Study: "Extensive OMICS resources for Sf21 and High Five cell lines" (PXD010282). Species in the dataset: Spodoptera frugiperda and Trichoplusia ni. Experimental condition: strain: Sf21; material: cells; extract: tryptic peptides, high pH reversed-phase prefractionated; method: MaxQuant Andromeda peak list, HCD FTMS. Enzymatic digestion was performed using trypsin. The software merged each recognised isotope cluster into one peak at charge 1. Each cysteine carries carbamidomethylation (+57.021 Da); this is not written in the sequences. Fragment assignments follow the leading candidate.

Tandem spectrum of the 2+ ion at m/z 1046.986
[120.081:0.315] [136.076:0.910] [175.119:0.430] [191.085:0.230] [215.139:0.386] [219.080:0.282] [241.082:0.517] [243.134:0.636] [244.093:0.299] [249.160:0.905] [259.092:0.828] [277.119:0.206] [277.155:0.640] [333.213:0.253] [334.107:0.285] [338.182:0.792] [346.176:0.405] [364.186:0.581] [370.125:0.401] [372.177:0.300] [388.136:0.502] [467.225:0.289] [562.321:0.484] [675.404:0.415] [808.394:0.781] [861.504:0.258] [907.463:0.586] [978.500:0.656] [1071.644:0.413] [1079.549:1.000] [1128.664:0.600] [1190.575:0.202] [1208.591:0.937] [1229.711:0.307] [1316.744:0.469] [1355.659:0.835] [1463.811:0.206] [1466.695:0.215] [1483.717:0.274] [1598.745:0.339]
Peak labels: 175.119 y1, 338.182 y2, 467.225 y3, 808.394 y6, 907.463 y7, 978.500 y8, 1079.549 y9, 1208.591 y10, 1355.659 y11, 1483.717 y12, 1598.745 y13, 277.155 b2, 364.186 b3, 1190.575 y10-H2O, 1466.695 y12-NH3, 346.176 b3-H2O, 249.160 a2, 191.085 internal SM-CO, 215.139 internal LE-CO, 219.080 internal SM, 243.134 internal LE, 244.093 internal DQ, 277.119 internal FE, 334.107 internal SMD, 120.081 immonium F, 136.076 immonium Y
Peptide candidates:
* LYSMDQFETAVNNLEYR: 0.99
Explained intensity: 69%; Bonds covered: 13 of 16; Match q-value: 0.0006